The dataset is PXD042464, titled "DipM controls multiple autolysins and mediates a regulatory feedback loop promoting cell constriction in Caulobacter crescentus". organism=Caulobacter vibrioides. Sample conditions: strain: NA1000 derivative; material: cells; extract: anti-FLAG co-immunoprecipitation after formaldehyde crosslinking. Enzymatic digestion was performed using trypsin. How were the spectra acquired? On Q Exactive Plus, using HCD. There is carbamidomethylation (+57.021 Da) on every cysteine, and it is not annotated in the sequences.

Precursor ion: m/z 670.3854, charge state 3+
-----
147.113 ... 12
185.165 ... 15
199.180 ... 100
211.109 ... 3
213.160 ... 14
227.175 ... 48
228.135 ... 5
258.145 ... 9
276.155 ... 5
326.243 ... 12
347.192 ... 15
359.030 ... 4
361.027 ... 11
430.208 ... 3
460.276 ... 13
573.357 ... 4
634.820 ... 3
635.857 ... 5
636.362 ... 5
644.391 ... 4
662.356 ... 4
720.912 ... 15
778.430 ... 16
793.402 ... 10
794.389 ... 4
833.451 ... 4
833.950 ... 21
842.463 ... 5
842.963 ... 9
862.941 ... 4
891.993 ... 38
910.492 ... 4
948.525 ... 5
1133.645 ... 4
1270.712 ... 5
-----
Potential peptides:
  LIVQDGIHDKFVALLAEK - 99%
Modified residues: none
Formula: C93H153N23O26
Calculated monoisotopic mass: 2008.1357 Da
Precursor mass error: -0.7 ppm
Intensity explained: 89%
From protein: Alpha-ketoglutaric semialdehyde dehydrogenase xylA (xylA, A0A0H3C801)
Species: Caulobacter vibrioides
Order not fixed by the main ion series: G6-I7, D9-V12
Assigned peaks: 147.113 -> y1 | 185.165 -> internal IV-CO | 199.180 -> a2 | 213.160 -> internal IV | 227.175 -> b2 | 228.135 -> internal VQ | 258.145 -> y2-H2O | 276.155 -> y2 | 326.243 -> b3 | 347.192 -> y3 | 460.276 -> y4 | 573.357 -> y5 | 635.857 -> y11²⁺ | 636.362 -> y11²⁺ 13C | 644.391 -> y6 | 720.912 -> y13²⁺ | 778.430 -> y14²⁺ | 833.451 -> y15-H2O²⁺ | 833.950 -> y15-NH3²⁺ | 842.463 -> y15²⁺ | 842.963 -> y15²⁺ 13C | 891.993 -> y16²⁺ | 948.525 -> y17²⁺ | 1133.645 -> y10 | 1270.712 -> y11